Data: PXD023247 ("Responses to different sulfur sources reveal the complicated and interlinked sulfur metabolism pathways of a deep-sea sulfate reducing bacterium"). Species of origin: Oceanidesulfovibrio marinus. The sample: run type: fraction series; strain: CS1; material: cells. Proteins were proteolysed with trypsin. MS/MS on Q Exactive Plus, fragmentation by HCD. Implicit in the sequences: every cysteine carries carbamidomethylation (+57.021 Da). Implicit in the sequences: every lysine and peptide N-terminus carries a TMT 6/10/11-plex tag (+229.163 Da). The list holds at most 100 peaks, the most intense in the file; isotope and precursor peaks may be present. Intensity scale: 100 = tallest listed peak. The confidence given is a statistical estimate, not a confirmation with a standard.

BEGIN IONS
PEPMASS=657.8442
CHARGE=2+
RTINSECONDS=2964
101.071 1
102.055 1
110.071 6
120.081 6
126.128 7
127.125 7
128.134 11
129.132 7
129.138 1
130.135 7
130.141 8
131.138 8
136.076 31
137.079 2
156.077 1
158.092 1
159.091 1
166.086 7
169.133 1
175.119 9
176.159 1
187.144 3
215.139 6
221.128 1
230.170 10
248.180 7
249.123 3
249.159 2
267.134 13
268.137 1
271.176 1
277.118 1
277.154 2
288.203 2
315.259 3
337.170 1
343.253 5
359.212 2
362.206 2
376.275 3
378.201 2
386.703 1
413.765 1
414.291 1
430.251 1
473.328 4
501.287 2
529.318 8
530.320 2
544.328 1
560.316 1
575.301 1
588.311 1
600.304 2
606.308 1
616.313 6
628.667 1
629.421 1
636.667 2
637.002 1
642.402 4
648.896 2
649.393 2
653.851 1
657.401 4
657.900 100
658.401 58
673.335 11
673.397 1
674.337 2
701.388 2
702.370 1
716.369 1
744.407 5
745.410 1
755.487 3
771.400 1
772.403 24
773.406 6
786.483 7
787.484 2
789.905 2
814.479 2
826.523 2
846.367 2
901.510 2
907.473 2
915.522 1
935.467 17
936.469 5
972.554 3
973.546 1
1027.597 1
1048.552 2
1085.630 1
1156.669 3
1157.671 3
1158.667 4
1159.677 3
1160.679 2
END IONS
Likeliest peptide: EAADGVYLTF
Match probability: 99%
Monoisotopic mass: 1313.6706 Da
Share of listed intensity explained: 44%
Bonds covered: 9 of 9
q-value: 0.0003
Source protein: Branched-chain amino acid ABC transporter substrate-binding protein (DQK91_04950, A0A6P1ZNW6)
Species: Oceanidesulfovibrio marinus
Residues the ladder does not order: none
What each peak is:
136.076: Y immonium
772.403: b6
935.467: b7
267.134: y2
128.134: reporter
673.335: b5
230.170: intact tag
131.138: reporter
130.141: reporter
129.132: reporter
126.128: reporter
130.135: reporter
127.125: reporter
166.086: y1
120.081: F immonium
215.139: LT internal
773.406: b6 M+1
616.313: b4
936.469: b7 M+1
744.407: a6
249.123: y2-H2O
187.144: LT-CO internal
1048.552: b8
674.337: b5 M+1
249.159: YL-CO internal
277.154: YL internal
907.473: a7
137.079: Y immonium M+1
362.206: y3-H2O
378.201: YLT internal
359.212: b1
501.287: b3
745.410: a6 M+1
129.138: reporter
102.055: E immonium
268.137: y2 M+1
430.251: b2